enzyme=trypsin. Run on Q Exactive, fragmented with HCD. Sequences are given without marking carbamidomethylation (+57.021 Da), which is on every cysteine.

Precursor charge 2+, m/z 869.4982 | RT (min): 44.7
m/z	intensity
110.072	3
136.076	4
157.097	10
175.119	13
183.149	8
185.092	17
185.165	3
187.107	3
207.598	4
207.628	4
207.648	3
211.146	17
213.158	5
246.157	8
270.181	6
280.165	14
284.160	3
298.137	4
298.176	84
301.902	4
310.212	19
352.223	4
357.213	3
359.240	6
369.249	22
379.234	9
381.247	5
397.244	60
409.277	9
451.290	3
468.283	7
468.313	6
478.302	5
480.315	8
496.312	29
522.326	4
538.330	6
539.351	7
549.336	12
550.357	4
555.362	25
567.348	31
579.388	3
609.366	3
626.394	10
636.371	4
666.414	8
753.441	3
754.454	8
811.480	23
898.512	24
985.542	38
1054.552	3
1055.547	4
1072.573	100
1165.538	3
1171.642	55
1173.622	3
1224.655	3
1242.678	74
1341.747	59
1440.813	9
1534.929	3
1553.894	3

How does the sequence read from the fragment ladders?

Converting the precursor at m/z 869.4982 (2+) to neutral mass gives 1736.982 Da.

Starting from water plus a proton (19.018), the y series reads from the C-terminus:
y1 175.119: +156.101 = R
y2 246.157: +71.038 = A
y3 359.240: +113.083 = L/I
y5 555.362: +196.122 = a gap that may be P + V (this step gives no order)
y6 626.394: +71.032 = A
y7 754.454: +128.060 = Q
y8 811.480: +57.026 = G
y9 898.512: +87.032 = S
y10 985.542: +87.030 = S
y11 1072.573: +87.031 = S
y12 1171.642: +99.069 = V
y13 1242.678: +71.036 = A
y14 1341.747: +99.069 = V
y15 1440.813: +99.066 = V
y16 1553.894: +113.081 = L/I
Going from the last y ion to the whole peptide (MH+): 184.10 = a gap that may be P + S (this step gives no order)

b series from the N-terminal end, starting value H+ (1.007):
b2 185.092: +184.085 = a gap that may be P + S (this step gives no order)
b3 298.176: +113.084 = L/I
b4 397.244: +99.068 = V
b5 496.312: +99.068 = V
b6 567.348: +71.036 = A
b7 666.414: +99.066 = V

That gives [184.085]LVVAVSSSGQA[196.122]LAR; these steps do not settle the rest. Leu and Ile weigh the same, so both are written L.

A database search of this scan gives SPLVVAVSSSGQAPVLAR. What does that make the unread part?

SP weighs 184.085, for the gap of 184.085.
PV weighs 196.121, for the gap of 196.122.
Calculated mass 1736.978 Da; observed 1736.982 Da.

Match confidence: 99%
What each peak is:
157.097 → a2
175.119 → y1
185.092 → b2
185.165 → int LV-CO
187.107 → int VS
213.158 → int LV
246.157 → y2
270.181 → a3
280.165 → b3-H2O
298.176 → b3
310.212 → int PLV
357.213 → int VAVS
359.240 → y3
369.249 → a4
379.234 → b4-H2O
381.247 → int APVL
397.244 → b4
478.302 → b5-H2O
480.315 → int PLVVA
496.312 → b5
538.330 → y5-NH3
539.351 → a6
549.336 → b6-H2O
555.362 → y5
567.348 → b6
579.388 → int PLVVAV
609.366 → y6-NH3
626.394 → y6
666.414 → b7
754.454 → y7
811.480 → y8
898.512 → y9
985.542 → y10
1055.547 → y11-NH3
1072.573 → y11
1171.642 → y12
1242.678 → y13
1341.747 → y14
1440.813 → y15
1553.894 → y16